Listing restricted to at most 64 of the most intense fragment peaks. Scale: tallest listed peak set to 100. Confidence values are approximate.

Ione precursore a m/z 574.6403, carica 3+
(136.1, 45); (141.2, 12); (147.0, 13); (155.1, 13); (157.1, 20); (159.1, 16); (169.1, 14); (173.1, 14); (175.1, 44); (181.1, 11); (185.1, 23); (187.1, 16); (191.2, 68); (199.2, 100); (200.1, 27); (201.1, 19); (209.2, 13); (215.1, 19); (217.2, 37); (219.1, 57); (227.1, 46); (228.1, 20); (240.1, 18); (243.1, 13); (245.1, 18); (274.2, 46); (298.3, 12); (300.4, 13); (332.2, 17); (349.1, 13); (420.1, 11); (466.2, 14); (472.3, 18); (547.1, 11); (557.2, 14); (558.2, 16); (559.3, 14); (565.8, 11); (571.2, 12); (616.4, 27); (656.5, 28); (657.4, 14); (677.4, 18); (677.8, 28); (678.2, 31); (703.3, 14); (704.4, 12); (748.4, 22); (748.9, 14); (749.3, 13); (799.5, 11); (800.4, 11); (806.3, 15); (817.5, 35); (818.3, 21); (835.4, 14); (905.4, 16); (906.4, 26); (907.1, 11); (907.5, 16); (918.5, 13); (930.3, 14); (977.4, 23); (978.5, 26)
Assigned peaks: 175.1 = y1+, 835.4 = y7+, 906.4 = y8+, 977.4 = y9+, 677.8 = y13++, 748.9 = y15++, 227.1 = b2+, 466.2 = b5+, 157.1 = y1-H2O+, 209.2 = b2-H2O+, 199.2 = a2+
What it could be:
1. LIAAPAAHAASIETTER - 0.99
Modified residues: none | Matched intensity: 25% | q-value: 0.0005 | Source protein: Nucleoporin Nup133/Nup155-like C-terminal domain-containing protein (AB1Y20_014887, A0AB34JWT0) | Organism: Prymnesium parvum

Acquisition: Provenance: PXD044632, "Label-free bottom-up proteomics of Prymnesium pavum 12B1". Source species: Prymnesium parvum. Sample details: strain: 12B1; material: lyophilized cell pellet; extract: tryptic peptides (urea/SDS lysate). Digestion enzyme: trypsin. Tandem mass spectra were obtained on Orbitrap Fusion by means of HCD fragmentation. Fragments were measured at unit resolution, so match them within 0.5 m/z.